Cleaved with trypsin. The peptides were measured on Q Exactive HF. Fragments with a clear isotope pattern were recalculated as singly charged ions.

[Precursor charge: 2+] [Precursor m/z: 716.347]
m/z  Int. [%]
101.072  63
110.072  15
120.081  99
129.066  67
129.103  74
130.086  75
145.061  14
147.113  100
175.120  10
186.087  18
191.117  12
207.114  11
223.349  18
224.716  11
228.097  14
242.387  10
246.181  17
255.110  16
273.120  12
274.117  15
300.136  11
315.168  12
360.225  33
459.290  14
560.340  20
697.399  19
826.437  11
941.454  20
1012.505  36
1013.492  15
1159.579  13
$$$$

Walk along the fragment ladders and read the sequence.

The precursor appears at m/z 716.347 with charge 2+; its neutral mass is 1430.679 Da.

Series: y; read from: C-terminus; start: water plus a proton (19.018):
y1 147.113: +128.095 = K
y2 246.181: +99.068 = V
y3 360.225: +114.044 = N
y4 459.290: +99.065 = V
y5 560.340: +101.050 = T
y6 697.399: +137.059 = H
y7 826.437: +129.038 = E
y8 941.454: +115.017 = D
y9 1012.505: +71.051 = A
y10 1159.579: +147.074 = F
The whole peptide (MH+) lies 272.11 above the last y ion, matching an unassigned stretch

Here is the b series, read from the N-terminus and starting from a proton (1.007):
b 129.066: +128.059 = maybe Q, or A + G; order not shown
b 186.087: +57.021 = G
b 273.120: +87.033 = S

Combined: [gap 128.059]GSFADEHTVNVK. These steps give only the mass of each gap.

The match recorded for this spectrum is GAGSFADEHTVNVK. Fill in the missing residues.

128.059 = GA (calculated 128.059)
Total: 1430.679 Da calculated, 1430.679 Da from the precursor.

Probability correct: 0.99
Assigned peaks: 147.11 y1 | 246.18 y2 | 360.23 y3 | 459.29 y4 | 560.34 y5 | 697.40 y6 | 826.44 y7 | 941.45 y8 | 1012.51 y9 | 1159.58 y10 | 129.07 b2 | 186.09 b3 | 273.12 b4 | 129.10 y1-H2O | 130.09 y1-NH3 | 255.11 b4-H2O | 101.07 a2 | 145.06 int GS | 315.17 int TVN | 110.07 imm(H) | 120.08 imm(F)